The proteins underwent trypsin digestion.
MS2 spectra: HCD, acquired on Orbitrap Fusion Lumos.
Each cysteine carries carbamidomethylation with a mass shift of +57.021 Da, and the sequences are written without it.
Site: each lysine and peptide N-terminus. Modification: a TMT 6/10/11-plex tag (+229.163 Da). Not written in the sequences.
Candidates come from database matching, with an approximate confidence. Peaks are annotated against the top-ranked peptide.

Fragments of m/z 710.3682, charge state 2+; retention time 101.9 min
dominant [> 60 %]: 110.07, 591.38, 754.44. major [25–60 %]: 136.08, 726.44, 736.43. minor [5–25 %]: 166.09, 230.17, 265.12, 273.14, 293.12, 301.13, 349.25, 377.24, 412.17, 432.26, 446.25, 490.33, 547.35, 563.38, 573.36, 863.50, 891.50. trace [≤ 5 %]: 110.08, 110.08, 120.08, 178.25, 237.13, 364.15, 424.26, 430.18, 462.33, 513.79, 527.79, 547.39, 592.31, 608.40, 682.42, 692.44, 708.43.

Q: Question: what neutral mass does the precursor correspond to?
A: The value is 1418.722 Da, the product of (m/z − 1.00728) and 2.

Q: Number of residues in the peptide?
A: Length: 9 residues.

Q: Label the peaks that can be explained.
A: y1 +F = 166.09, y2 +A = 237.13, b1 +F = 377.24, b2 +L = 490.33, b3 +T = 591.38, b4 +Y = 754.44, b5 +H = 891.50, b5++ = 446.25, b6++ +Y = 527.79, b7++ +E = 592.31, b3-H2O = 573.36, b4-H2O = 736.43, a1 = 349.25, a2 = 462.33, a3 = 563.38, a4 = 726.44, a5 = 863.50, int. TY = 265.12, int. YH-CO = 273.14, int. YE = 293.12, int. YH = 301.13, int. YEA = 364.15, int. HYE-H2O = 412.17, int. HYE = 430.18, imm. H = 110.07, imm. F = 120.08, imm. Y = 136.08, tag ion = 230.17

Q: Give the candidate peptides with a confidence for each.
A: FLTYHYEAF
ID confidence: 99%